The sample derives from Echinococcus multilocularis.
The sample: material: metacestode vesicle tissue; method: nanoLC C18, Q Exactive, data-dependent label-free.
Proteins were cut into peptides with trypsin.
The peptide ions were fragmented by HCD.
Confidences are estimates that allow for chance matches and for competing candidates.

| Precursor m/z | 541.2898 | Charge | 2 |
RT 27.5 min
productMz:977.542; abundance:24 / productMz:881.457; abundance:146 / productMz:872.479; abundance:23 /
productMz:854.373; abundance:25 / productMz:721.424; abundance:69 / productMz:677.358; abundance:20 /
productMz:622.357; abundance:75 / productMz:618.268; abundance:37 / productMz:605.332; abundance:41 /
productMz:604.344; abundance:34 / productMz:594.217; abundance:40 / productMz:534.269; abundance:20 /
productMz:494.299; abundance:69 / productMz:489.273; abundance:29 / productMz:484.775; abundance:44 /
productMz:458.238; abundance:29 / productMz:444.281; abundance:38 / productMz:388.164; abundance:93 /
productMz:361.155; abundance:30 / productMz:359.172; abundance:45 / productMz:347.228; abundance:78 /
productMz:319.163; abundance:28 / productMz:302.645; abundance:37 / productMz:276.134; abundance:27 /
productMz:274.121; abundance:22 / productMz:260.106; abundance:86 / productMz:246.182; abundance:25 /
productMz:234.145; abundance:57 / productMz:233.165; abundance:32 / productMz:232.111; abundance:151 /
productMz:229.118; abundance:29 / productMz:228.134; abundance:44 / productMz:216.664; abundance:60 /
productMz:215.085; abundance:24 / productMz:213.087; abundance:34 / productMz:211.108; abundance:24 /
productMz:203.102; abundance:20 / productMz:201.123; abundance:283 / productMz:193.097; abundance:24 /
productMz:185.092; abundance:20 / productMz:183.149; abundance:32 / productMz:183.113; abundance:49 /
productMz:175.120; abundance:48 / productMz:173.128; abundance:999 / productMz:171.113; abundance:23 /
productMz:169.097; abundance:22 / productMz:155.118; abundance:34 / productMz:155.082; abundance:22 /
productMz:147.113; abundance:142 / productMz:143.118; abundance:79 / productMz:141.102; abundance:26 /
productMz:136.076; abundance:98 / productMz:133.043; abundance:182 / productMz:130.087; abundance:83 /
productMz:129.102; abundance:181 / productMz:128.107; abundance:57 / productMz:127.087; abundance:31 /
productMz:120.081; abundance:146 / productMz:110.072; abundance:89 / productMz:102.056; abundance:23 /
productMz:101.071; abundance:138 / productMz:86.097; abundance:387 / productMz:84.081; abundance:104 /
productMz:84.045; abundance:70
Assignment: TVC[Carbamidomethyl]VQFTVK
Match confidence: 0.99
Calculated monoisotopic mass: 1080.5638 Da
Mass error: +1.2 ppm
Share of listed intensity explained: 67%
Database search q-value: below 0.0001
Matched peaks: 173.128 a2 | 201.123 b2 | 133.043 imm. C(cam) | 129.102 y1-H2O | 232.111 VC[Carbamidomethyl]-CO internal | 120.081 imm. F | 881.457 y7 | 147.113 y1 | 101.071 imm. Q | 84.081 imm. K-NH3 | 388.164 C[Carbamidomethyl]VQ internal | 260.106 VC[Carbamidomethyl] internal | 130.087 y1-NH3 | 347.228 y3 | 622.357 y5 | 84.045 imm. Q-NH3 | 721.424 y6 | 494.299 y4 | 183.113 b2-H2O | 359.172 VC[Carbamidomethyl]V internal | 228.134 VQ internal | 605.332 y5-NH3 | 604.344 y5-H2O | 361.155 b3 | 276.134 QF internal | 246.182 y2